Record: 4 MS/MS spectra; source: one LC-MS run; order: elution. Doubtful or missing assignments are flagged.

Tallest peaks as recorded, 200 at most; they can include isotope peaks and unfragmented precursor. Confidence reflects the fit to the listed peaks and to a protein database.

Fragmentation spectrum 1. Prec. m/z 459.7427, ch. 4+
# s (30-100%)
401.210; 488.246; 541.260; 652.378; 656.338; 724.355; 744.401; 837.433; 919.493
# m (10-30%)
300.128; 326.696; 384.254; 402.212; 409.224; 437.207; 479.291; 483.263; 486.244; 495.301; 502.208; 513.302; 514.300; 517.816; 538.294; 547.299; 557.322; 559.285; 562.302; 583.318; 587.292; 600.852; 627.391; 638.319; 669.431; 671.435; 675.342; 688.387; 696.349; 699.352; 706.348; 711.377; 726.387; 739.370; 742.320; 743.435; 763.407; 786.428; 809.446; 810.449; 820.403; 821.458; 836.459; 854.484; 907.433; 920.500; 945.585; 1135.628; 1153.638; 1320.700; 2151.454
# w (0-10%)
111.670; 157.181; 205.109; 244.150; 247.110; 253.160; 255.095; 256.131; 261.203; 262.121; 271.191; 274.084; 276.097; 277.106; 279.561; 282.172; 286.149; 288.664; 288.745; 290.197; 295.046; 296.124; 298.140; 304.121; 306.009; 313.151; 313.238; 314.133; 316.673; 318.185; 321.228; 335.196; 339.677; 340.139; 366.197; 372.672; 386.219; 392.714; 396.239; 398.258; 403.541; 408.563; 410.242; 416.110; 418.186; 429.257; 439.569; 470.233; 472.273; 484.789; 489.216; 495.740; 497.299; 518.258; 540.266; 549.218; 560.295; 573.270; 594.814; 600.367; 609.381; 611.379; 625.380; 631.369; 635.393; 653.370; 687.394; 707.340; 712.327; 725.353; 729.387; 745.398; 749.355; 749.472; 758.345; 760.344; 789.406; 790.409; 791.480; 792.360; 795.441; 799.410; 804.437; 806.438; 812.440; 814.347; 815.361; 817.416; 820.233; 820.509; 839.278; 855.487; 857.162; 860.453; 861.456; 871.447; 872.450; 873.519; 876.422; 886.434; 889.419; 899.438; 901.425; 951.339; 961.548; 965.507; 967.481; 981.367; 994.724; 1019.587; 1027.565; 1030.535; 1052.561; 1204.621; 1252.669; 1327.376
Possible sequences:
1) IRDW[Oxidation]HLKQSPASPER | likely, 70%
2) something unlisted | long shot, 30%
Peak identities: y3 (401.210), y4 (488.246), y5 (559.285), y6 (656.338), y12++ (726.387), b4 (587.292), b5 (724.355), b6 (837.433), b7++ (483.263), b8++ (547.299), y2-H2O (286.149), y4-H2O (470.233), y6-H2O (638.319), b5-H2O (706.348), b5-NH3 (707.340), b6-NH3 (820.403), b8-H2O++ (538.294), a6 (809.446), int SPA (256.131), int SPE-H2O (296.124), int QSP (313.151), int SPE (314.133), y3 13C (402.212), b5 13C (725.353), a6 13C (810.449)

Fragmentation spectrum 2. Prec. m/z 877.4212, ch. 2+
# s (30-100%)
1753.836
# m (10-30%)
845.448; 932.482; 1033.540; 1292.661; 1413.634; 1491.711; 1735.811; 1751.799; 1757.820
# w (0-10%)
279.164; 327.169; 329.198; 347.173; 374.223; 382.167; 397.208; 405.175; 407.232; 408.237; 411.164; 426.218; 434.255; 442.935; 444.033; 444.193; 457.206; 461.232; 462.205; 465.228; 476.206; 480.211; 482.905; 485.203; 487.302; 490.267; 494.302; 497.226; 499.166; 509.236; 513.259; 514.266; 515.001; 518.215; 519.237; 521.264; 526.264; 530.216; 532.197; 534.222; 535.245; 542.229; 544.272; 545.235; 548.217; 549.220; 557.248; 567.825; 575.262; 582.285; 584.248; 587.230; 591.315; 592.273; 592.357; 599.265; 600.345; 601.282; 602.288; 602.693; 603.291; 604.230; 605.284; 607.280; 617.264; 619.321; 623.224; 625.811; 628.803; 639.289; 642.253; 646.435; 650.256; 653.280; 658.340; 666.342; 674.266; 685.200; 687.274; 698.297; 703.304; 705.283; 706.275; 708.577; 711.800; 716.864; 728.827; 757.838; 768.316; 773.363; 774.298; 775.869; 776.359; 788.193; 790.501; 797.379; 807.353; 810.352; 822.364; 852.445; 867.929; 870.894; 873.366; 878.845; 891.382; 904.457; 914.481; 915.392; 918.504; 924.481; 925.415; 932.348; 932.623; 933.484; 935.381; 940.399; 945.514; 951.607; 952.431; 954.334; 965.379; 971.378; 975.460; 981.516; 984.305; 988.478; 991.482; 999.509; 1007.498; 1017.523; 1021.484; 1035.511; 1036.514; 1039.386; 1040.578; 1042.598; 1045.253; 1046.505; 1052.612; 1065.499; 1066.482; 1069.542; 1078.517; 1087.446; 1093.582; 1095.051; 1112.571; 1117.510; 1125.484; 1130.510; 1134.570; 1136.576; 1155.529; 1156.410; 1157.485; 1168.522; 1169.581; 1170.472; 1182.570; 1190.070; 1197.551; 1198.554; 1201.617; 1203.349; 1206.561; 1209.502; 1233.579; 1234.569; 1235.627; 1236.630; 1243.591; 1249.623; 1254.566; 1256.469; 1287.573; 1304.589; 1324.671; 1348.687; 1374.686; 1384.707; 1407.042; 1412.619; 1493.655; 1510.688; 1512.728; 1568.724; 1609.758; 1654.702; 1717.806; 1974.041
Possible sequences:
1) VSGW[Dioxidation]GTTTSPQVNYPK | long shot, 35%
2) something unlisted | likely, 65%
Peak identities: y3 (407.232), y4 (521.264), y7 (845.448), y8 (932.482), y9 (1033.540), y10 (1134.570), y11 (1235.627), y12 (1292.661), b4 (462.205), b8 (822.364), b12 (1233.579), b14 (1510.688), y8-H2O (914.481), y14-NH3++ (775.869), b4-H2O (444.193), b7-H2O (703.304), b9-H2O (891.382), b14-NH3 (1493.655), parent (1753.836), y8 13C (933.484), y11 13C (1236.630)

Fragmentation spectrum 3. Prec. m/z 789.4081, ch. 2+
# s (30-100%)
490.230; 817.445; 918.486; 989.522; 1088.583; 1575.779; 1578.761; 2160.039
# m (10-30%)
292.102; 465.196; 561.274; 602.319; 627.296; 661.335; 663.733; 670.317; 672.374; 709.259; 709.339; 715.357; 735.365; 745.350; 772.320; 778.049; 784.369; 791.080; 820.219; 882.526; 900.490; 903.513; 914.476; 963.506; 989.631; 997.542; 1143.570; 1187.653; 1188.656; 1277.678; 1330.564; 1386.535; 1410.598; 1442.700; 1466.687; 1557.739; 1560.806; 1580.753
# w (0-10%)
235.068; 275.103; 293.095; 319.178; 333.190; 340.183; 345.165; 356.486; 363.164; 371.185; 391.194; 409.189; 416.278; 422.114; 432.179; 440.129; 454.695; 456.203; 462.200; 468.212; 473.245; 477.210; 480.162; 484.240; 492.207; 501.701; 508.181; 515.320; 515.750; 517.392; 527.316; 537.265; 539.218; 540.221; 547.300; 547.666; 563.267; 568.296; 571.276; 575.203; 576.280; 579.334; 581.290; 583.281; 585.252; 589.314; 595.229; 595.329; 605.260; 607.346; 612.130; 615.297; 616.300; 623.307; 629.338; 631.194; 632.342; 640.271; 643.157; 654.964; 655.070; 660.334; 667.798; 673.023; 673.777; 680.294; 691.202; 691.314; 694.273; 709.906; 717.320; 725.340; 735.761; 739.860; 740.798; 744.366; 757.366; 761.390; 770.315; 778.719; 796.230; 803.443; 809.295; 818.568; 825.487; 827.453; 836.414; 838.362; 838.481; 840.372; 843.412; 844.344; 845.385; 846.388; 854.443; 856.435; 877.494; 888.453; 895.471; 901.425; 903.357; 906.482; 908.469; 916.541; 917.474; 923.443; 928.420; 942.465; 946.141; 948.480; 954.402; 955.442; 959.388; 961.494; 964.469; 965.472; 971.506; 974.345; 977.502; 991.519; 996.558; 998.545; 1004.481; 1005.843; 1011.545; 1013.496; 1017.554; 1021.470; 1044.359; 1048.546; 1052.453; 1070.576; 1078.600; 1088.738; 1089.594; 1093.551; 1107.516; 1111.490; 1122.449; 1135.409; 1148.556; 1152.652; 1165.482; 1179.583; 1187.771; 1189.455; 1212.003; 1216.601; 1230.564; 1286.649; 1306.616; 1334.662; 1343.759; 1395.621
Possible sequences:
1) AM[Dioxidation]GVVVATGVNTEIGK | long shot, 35%
2) something unlisted | likely, 65%
Peak identities: y5 (547.300), y8 (817.445), y9 (918.486), y10 (989.522), y11 (1088.583), y12 (1187.653), y14 (1343.759), y14++ (672.374), b5 (490.230), b7 (660.334), b8 (761.390), b10 (917.474), y10-H2O (971.506), y11-H2O (1070.576), b11-H2O (1013.496), a7 (632.342), y11 13C (1089.594), y12 13C (1188.656)

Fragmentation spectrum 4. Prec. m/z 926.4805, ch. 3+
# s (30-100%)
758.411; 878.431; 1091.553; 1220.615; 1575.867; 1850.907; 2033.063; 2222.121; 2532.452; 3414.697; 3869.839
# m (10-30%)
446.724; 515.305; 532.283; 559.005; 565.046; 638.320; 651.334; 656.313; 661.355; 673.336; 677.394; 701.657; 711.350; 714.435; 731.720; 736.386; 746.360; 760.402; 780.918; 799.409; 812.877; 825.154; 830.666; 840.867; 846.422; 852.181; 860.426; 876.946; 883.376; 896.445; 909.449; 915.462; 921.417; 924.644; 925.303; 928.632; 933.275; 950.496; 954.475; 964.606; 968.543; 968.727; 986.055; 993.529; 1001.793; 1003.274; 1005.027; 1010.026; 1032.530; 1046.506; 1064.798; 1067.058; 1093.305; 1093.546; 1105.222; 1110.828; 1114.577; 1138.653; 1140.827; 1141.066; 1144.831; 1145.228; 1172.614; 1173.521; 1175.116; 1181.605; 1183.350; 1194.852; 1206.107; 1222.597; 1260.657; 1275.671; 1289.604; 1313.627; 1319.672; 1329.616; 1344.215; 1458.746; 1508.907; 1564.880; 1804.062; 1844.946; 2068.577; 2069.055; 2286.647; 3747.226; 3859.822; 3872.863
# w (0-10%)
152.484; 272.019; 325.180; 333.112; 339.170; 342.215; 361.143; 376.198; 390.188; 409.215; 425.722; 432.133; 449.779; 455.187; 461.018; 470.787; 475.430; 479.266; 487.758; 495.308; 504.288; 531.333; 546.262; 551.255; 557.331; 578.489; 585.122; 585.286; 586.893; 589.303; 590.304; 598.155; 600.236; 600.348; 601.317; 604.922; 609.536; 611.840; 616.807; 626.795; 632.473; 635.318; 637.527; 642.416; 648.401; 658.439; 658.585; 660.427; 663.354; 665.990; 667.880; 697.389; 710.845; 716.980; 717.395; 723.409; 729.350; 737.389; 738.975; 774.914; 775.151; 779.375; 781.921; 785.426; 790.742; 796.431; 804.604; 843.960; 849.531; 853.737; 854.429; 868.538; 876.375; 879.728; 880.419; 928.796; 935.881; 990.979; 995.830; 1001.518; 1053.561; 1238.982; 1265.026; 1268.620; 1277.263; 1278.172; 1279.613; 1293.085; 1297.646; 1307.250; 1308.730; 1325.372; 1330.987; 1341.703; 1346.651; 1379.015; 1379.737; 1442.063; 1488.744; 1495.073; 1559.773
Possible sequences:
1) KLIASM[Dioxidation]SSDSLRHVYGELDVQIQR | long shot, 15%
2) M[Oxidation]QKSLSLLDAENRGGRPYTERPSR | long shot, 10%
3) KLIASM[Dioxidation]SDSSLRHVYGELDVQIQR | long shot, 10%
4) something unlisted | likely, 65%
Peak identities (best match): y6 (758.411), y10 (1220.615), y11 (1319.672), y22++ (1268.620), b8++ (425.722), b12++ (661.355), b13 (1458.746), b21++ (1181.605), y11-H2O++ (651.334), b7-NH3 (746.360), b18-H2O++ (1001.518)

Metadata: Source organism: Homo sapiens. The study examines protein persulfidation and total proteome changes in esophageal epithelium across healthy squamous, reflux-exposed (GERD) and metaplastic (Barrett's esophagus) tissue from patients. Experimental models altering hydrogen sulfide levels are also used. Biopsies lysed in HEN buffer with NBF-Cl; persulfidated proteins enriched (dimedone-based switch) or total proteome after methanol/chloroform precipitation; trypsin digestion, HLB desalting; nanoLC C18 gradient, timsTOF Pro 2 PASEF DDA; PEAKS Online. Recorded for this sample: material: esophageal biopsy. The proteins were cleaved with trypsin. Acquired on timsTOF Pro 2.